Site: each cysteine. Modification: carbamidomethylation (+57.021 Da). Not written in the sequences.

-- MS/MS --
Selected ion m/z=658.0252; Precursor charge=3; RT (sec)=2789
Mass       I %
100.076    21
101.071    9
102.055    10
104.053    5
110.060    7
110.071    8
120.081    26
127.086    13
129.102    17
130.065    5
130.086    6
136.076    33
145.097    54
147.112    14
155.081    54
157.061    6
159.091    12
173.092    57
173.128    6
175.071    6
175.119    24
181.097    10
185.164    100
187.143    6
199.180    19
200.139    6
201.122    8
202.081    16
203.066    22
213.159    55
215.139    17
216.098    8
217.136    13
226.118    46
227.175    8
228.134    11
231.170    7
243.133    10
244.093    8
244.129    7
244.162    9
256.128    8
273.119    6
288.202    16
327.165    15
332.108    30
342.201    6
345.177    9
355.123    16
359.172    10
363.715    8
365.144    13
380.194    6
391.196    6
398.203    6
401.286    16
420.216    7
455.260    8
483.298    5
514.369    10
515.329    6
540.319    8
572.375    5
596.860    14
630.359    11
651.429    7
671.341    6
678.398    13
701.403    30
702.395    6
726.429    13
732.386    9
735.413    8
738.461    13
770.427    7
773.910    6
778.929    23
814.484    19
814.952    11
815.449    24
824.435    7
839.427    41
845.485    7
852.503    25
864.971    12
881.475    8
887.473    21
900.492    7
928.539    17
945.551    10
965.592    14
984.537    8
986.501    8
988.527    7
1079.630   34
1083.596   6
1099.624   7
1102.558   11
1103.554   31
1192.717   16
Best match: ATATASNYLNLNSHLILR (99%)
Modifications: none | Monoisotopic mass: 1971.0538 Da | Precursor neutral mass: 1971.054 Da
Labelled peaks: 175.119: y1 | 288.202: y2 | 401.286: y3 | 514.369: y4 | 651.429: y5 | 738.461: y6 | 852.503: y7 | 965.592: y8 | 483.298: y8++ | 1079.630: y9 | 540.319: y9++ | 1192.717: y10 | 596.860: y10++ | 678.398: y11++ | 735.413: y12++ | 778.929: y13++ | 864.971: y15++ | 900.492: y16++ | 173.092: b2 | 244.129: b3 | 345.177: b4 | 155.081: b2-H2O | 226.118: b3-H2O | 327.165: b4-H2O | 398.203: b5-H2O | 1102.558: b11-H2O | 145.097: a2 | 273.119: int(ASN) | 365.144: int(SNY) | 391.196: int(NYL) | 455.260: int(LNLN) | 110.071: imm(H) | 136.076: imm(Y)

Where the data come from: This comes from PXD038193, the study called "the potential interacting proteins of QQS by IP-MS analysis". The biological material was derived from Arabidopsis thaliana. Sample conditions: material: anthers; time: flower stage 12-15; genotype: QQS overexpression (35S:QQS-Flag); extract: anti-FLAG immunoprecipitation. Peptides were generated by digestion with trypsin. Mass spectrometer: LTQ. Fragmentation method: HCD.